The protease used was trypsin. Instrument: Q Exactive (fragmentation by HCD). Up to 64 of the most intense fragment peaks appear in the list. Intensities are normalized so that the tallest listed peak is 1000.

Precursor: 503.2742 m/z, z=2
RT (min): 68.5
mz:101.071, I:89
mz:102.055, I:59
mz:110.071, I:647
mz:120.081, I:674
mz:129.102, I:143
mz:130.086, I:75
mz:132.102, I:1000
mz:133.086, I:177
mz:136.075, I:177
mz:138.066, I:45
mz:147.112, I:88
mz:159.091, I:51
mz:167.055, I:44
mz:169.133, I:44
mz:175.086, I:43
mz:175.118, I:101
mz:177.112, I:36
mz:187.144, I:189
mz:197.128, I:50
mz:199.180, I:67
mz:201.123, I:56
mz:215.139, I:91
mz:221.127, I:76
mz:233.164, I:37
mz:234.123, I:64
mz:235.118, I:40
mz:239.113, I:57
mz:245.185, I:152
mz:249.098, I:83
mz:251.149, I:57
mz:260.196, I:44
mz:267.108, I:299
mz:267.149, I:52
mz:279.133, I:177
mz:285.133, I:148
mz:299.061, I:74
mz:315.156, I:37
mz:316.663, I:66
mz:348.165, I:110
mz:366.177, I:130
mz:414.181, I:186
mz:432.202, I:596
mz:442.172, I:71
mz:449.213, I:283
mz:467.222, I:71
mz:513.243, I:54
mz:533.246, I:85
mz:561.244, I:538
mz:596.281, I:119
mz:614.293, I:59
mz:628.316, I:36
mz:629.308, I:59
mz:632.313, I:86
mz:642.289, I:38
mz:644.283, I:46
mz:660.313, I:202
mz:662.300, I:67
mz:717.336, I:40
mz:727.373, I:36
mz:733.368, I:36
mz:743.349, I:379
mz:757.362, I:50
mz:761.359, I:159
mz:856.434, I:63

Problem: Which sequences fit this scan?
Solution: FFHEVTLI 0.95

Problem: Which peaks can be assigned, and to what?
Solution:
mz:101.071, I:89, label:n/a
mz:102.055, I:59, label:Imm-E
mz:110.071, I:647, label:Imm-H
mz:120.081, I:674, label:Imm-F
mz:129.102, I:143, label:n/a
mz:130.086, I:75, label:n/a
mz:132.102, I:1000, label:y1
mz:133.086, I:177, label:n/a
mz:136.075, I:177, label:n/a
mz:138.066, I:45, label:n/a
mz:147.112, I:88, label:n/a
mz:159.091, I:51, label:n/a
mz:167.055, I:44, label:n/a
mz:169.133, I:44, label:n/a
mz:175.086, I:43, label:n/a
mz:175.118, I:101, label:n/a
mz:177.112, I:36, label:n/a
mz:187.144, I:189, label:int(TL-CO)
mz:197.128, I:50, label:int(TL-H2O)
mz:199.180, I:67, label:n/a
mz:201.123, I:56, label:int(VT)
mz:215.139, I:91, label:int(TL)
mz:221.127, I:76, label:n/a
mz:233.164, I:37, label:n/a
mz:234.123, I:64, label:n/a
mz:235.118, I:40, label:n/a
mz:239.113, I:57, label:int(HE-CO)
mz:245.185, I:152, label:y2
mz:249.098, I:83, label:int(HE-H2O)
mz:251.149, I:57, label:n/a
mz:260.196, I:44, label:n/a
mz:267.108, I:299, label:int(HE)
mz:267.149, I:52, label:a2
mz:279.133, I:177, label:n/a
mz:285.133, I:148, label:int(FH)
mz:299.061, I:74, label:n/a
mz:315.156, I:37, label:n/a
mz:316.663, I:66, label:n/a
mz:348.165, I:110, label:int(HEV-H2O)
mz:366.177, I:130, label:int(HEV)
mz:414.181, I:186, label:n/a
mz:432.202, I:596, label:b3
mz:442.172, I:71, label:n/a
mz:449.213, I:283, label:n/a
mz:467.222, I:71, label:int(HEVT)
mz:513.243, I:54, label:int(FHEV)
mz:533.246, I:85, label:a4
mz:561.244, I:538, label:b4
mz:596.281, I:119, label:n/a
mz:614.293, I:59, label:n/a
mz:628.316, I:36, label:n/a
mz:629.308, I:59, label:n/a
mz:632.313, I:86, label:n/a
mz:642.289, I:38, label:n/a
mz:644.283, I:46, label:n/a
mz:660.313, I:202, label:b5
mz:662.300, I:67, label:n/a
mz:717.336, I:40, label:n/a
mz:727.373, I:36, label:n/a
mz:733.368, I:36, label:a6
mz:743.349, I:379, label:b6-H2O
mz:757.362, I:50, label:n/a
mz:761.359, I:159, label:b6
mz:856.434, I:63, label:b7-H2O